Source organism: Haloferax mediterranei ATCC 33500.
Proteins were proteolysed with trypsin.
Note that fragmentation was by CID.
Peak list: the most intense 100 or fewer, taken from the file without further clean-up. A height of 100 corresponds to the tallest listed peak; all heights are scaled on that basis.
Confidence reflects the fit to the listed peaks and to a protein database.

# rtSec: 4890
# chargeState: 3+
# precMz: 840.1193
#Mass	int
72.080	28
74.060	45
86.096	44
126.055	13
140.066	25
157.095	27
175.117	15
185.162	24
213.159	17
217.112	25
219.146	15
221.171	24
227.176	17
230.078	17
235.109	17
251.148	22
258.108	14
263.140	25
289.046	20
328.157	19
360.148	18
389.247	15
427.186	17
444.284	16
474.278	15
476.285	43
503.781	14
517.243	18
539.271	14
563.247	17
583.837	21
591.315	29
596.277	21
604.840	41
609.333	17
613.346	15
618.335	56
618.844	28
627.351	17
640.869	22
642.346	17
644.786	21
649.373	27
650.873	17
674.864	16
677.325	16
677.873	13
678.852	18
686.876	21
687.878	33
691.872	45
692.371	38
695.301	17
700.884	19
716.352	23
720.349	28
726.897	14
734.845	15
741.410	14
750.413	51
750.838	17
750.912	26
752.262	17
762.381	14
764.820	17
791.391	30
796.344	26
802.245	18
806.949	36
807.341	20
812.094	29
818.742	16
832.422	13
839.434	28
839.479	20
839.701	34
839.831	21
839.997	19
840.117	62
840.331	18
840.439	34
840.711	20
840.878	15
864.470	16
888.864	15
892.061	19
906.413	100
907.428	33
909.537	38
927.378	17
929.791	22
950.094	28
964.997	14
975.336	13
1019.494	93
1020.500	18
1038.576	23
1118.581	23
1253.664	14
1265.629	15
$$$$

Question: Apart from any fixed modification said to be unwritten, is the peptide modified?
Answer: None.

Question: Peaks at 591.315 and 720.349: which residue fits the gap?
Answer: The gap equals 129.034 and corresponds to glutamate (E), which has a residue mass of 129.043.

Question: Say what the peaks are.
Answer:
72.080 → V immonium
74.060 → T immonium
86.096 → L/I immonium
175.117 → y1
389.247 → y3
476.285 → y4
583.837 → b11^2
591.315 → y5
618.335 → b12-H2O^2
618.844 → b12-NH3^2
627.351 → b12^2
691.872 → b13-H2O^2
692.371 → b13-H2O^2 13C
700.884 → b13^2
720.349 → y6
741.410 → b14-H2O^2
750.413 → b14^2
750.912 → b14^2 13C
791.391 → y7
806.949 → b15^2
864.470 → b16^2
906.413 → y8
909.537 → b9
1019.494 → y9
1020.500 → y9 13C
1038.576 → b10
1118.581 → y10
1253.664 → b12
1265.629 → y11

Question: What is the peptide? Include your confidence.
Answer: {"LTTGVRPLAEQSFVLDAEDSTLR": "fairly high"}

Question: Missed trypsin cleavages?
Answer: None.

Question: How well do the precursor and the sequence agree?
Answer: The calculated m/z equals 840.1098; accordingly, the error equals +11.3 ppm.

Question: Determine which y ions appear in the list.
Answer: y1, y3, y4, y5, y6, y7, y8, y9, y10 and y11.

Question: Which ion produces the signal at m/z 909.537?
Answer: That's b9 at m/z 909.537, in other words the first 9 residues (LTTGVRPLA), charge 1+.